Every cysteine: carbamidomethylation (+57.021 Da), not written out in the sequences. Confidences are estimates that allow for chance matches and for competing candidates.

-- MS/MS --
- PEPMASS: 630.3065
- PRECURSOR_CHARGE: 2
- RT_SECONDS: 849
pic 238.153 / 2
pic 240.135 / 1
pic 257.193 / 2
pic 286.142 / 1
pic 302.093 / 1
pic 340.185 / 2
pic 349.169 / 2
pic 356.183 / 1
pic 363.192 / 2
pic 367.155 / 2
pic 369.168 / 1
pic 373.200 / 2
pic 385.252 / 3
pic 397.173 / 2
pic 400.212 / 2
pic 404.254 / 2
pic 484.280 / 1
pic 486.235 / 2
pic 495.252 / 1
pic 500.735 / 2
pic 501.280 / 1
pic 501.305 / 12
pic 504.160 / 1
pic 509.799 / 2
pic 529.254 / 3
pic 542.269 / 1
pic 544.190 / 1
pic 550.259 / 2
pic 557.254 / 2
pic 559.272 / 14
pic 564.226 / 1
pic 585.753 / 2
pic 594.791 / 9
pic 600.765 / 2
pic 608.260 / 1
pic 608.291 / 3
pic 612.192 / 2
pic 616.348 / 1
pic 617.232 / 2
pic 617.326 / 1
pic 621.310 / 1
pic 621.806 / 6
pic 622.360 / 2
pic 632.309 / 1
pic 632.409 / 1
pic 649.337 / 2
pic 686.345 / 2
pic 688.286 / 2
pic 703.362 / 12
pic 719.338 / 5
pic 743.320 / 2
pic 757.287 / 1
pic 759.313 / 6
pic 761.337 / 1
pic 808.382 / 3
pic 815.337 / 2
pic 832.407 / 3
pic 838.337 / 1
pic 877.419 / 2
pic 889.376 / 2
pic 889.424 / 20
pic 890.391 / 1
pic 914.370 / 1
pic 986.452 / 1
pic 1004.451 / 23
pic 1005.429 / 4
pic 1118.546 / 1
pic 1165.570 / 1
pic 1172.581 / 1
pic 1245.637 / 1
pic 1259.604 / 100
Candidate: AALDGESDPEKK
Estimated confidence: 99%
Mods: none | Intensity explained: 69% | Cleavages seen: 8 of 11 | Protein: GMP synthase (glutamine-hydrolyzing) (Amuc_0738, B2UQ39) | Position in protein: 279-290 | Taxon: Akkermansia muciniphila | Peptide ends: one end was not made by the enzyme | Order not shown by the fragments: S7-D8, E10-K12
Matched peaks: 404.254 -> y3+; 501.305 -> y4+; 703.362 -> y6+; 832.407 -> y7+; 889.424 -> y8+; 1004.451 -> y9+; 559.272 -> y10++; 594.791 -> y11++; 557.254 -> b6+; 759.313 -> b8+; 484.280 -> y4-NH3+; 686.345 -> y6-NH3+; 986.452 -> y9-H2O+; 550.259 -> y10-H2O++; 238.153 -> b3-H2O+; 621.310 -> prec-H2O++; 1259.604 -> prec+; 286.142 -> internal LDG

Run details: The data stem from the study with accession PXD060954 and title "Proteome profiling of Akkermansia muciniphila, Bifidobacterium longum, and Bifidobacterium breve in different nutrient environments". Taxon: Akkermansia muciniphila ATCC BAA-835. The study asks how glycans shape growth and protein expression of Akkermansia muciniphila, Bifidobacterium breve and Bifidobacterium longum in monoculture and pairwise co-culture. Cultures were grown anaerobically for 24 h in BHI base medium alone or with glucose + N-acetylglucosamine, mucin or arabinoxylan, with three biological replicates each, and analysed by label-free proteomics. Recorded for this sample: strain: ATCC BAA-835; treatment: monoculture; medium: BHI base medium; material: cell pellet; time: 24 h. Proteins were proteolysed with trypsin. For these measurements the instrument was timsTOF Pro.